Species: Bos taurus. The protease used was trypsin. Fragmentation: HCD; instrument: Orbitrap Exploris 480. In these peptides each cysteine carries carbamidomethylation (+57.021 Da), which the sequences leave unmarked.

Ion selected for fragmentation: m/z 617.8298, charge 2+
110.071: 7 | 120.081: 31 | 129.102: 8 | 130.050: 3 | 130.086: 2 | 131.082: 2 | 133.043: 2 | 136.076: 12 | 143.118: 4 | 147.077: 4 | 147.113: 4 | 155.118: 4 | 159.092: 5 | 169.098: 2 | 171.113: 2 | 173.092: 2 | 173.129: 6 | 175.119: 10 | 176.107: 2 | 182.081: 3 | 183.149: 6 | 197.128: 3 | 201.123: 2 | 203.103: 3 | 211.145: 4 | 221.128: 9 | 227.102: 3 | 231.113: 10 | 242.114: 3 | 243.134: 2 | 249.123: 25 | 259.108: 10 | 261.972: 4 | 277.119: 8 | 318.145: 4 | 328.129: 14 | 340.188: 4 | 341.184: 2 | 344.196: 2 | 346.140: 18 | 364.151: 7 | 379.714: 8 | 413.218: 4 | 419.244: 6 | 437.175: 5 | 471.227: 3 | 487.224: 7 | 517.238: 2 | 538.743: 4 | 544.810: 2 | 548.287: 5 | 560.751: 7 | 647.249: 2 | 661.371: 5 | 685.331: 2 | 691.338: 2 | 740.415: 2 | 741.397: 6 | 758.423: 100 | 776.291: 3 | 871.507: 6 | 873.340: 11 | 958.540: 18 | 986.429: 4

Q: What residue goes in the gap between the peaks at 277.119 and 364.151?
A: Subtraction gives 87.032, which matches the residue mass of serine (S) (87.032).

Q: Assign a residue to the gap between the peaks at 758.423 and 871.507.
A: The gap comes to 113.084. The residue that fits is leucine or isoleucine (L/I), residue mass 113.084.

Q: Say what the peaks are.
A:
mz,ion
175.119,y(1)
419.244,y(3)
548.287,y(4)
661.371,y(5)
758.423,y(6)
379.714,y(6)²⁺
871.507,y(7)
958.540,y(8)
277.119,b(2)
364.151,b(3)
740.415,y(6)-H2O
741.397,y(6)-NH3
259.108,b(2)-H2O
346.140,b(3)-H2O
249.123,a(2)
173.129,int(SI-CO)
183.149,int(IP-CO)
201.123,int(SI)
211.145,int(IP)
243.134,int(LE)
340.188,int(PLE)
471.227,int(PLEM)
120.081,immonium F

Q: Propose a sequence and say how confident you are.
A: EFSIPLEMLR (secure, 99%)